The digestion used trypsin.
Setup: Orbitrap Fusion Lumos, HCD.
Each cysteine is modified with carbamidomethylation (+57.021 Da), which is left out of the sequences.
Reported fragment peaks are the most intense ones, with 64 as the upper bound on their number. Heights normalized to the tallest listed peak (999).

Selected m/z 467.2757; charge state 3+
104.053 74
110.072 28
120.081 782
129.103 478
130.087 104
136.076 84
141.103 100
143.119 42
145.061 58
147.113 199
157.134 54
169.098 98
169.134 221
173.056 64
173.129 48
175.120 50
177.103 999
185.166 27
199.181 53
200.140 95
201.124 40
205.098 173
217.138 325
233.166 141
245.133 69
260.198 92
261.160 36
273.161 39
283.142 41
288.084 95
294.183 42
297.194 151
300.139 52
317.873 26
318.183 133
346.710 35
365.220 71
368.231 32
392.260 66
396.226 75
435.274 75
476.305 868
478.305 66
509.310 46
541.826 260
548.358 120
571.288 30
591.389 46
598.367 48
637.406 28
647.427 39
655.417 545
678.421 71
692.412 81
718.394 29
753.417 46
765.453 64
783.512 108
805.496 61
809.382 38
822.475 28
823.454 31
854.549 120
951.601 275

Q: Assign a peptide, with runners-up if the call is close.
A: GFIMPAKPANILK (confidence 99%)

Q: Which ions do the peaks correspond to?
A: immonium M 104.053, immonium F 120.081, y1-H2O 129.103, y1-NH3 130.087, int PA-CO 141.103, y1 147.113, int PA 169.098, a2 177.103, int AK 200.140, b2 205.098, int IM-CO 217.138, int FI-CO 233.166, int IM 245.133, y2 260.198, int FI 261.160, int PAN 283.142, int PAK 297.194, int MPA 300.139, b3 318.183, int AKPA 368.231, y7++ 392.260, int PANI 396.226, y9++ 476.305, int PANIL 509.310, y10++ 541.826, y11++ 598.367, y6 655.417, y7 783.512, y8 854.549, y9 951.601